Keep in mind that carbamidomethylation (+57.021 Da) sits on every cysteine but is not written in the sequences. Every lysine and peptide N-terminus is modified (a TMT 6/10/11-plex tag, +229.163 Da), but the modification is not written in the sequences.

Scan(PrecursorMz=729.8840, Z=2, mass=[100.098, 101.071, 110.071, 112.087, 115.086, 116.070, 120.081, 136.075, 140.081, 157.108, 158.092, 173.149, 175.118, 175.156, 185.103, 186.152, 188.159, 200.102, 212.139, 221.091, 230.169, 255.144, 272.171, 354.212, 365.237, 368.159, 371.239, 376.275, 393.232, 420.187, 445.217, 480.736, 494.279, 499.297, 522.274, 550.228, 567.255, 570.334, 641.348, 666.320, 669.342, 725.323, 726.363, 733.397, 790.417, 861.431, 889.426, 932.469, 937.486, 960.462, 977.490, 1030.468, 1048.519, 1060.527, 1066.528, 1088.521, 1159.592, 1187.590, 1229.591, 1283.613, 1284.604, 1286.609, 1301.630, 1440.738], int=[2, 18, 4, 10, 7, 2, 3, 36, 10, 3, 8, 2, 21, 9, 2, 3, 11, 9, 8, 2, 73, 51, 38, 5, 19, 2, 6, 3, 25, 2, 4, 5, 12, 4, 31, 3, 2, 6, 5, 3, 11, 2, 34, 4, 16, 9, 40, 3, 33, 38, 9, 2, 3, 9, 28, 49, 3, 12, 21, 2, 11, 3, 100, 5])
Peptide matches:
1. YEFGYAQVPR, secure
Elemental formula: C66[13C]4H100N15[15N]O18
Calculated monoisotopic mass: 1457.7506 Da
Precursor mass error: +1.9 ppm
Source protein: Uncharacterized protein (NEMVEDRAFT_v1g239814, A7RPN4)
Position in protein: 302-311
Taxon: Nematostella vectensis
Annotated peaks: 101.071 is Imm-Q | 112.087 is Imm-R-NH3 | 120.081 is Imm-F | 136.075 is Imm-Y | 157.108 is y1-H2O | 158.092 is y1-NH3 | 175.118 is y1 | 200.102 is internal AQ | 221.091 is internal GY | 230.169 is whole tag | 255.144 is y2-NH3 | 272.171 is y2 | 354.212 is y3-NH3 | 365.237 is a1 | 368.159 is internal FGY | 371.239 is y3 | 393.232 is b1 | 420.187 is internal GYAQ | 494.279 is a2 | 499.297 is y4 | 522.274 is b2 | 570.334 is y5 | 641.348 is a3 | 669.342 is b3 | 726.363 is b4 | 733.397 is y6 | 790.417 is y7 | 861.431 is a5 | 889.426 is b5 | 932.469 is a6 | 937.486 is y8 | 960.462 is b6 | 1048.519 is y9-H2O | 1060.527 is a7 | 1066.528 is y9 | 1088.521 is b7 | 1159.592 is a8 | 1187.590 is b8

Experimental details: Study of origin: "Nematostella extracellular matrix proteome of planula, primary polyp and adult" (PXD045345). Sample organism: Nematostella vectensis. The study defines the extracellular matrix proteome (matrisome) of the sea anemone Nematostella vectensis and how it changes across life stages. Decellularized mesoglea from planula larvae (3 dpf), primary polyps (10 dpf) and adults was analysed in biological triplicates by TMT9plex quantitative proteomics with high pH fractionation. The sample: material: decellularized mesoglea (extracellular matrix). Enzyme used for proteolysis: trypsin. For these measurements the instrument was Q Exactive.